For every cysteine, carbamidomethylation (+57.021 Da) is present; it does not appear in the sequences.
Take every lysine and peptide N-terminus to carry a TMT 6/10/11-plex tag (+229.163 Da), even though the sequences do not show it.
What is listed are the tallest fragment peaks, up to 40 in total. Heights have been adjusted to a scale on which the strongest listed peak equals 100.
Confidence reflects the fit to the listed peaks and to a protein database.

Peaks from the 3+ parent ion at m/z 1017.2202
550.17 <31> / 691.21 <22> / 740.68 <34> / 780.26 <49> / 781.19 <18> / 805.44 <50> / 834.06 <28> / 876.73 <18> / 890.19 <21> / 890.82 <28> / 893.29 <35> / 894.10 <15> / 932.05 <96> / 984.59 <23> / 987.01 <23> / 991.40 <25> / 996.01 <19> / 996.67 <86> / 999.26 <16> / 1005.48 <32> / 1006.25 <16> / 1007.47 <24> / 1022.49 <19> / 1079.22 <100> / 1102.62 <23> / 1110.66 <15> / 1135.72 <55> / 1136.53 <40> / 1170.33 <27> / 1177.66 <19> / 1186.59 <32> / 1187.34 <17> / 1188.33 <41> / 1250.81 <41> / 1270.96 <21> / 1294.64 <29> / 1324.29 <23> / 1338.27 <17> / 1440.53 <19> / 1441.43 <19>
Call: LNVSSDTIQHGVEGLTYLLTESSK
Confidence: 99%
Modifications: only the fixed ones
Formula: C128[13C]8H223N31[15N]2O45
Cleavages seen: 13 of 23
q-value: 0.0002
Protein's organism: Mus musculus
Neutral mass: 3048.639 Da
Residues whose order the peaks leave open: L1-I8, H10-G11, T16-Y17, S23-K24
Fragment assignments: 550.17 -> y3 | 691.21 -> b11^2 | 740.68 -> b12^2 | 780.26 -> y5 | 781.19 -> y5 iso1 | 805.44 -> b13^2 | 834.06 -> b14^2 | 890.82 -> b15^2 | 893.29 -> y6 | 894.10 -> y6 iso1 | 932.05 -> y15^2 | 987.01 -> y16-H2O^2 | 996.01 -> y16^2 | 1022.49 -> b17^2 | 1079.22 -> b18^2 | 1135.72 -> b19^2 | 1170.33 -> b9-NH3 | 1186.59 -> b20^2 | 1187.34 -> b9 | 1250.81 -> b21^2 | 1294.64 -> b22^2 | 1440.53 -> y11 | 1441.43 -> y11 iso1

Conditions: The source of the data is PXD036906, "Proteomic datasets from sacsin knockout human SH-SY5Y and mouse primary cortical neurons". Sample organism: Mus musculus. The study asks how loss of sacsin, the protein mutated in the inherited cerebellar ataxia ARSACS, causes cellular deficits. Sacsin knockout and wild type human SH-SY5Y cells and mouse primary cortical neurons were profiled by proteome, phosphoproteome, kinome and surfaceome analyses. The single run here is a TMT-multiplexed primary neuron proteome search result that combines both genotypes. Digest: trypsin. Dissociation method: CID. MS2 resolution: low (0.5 m/z tolerance).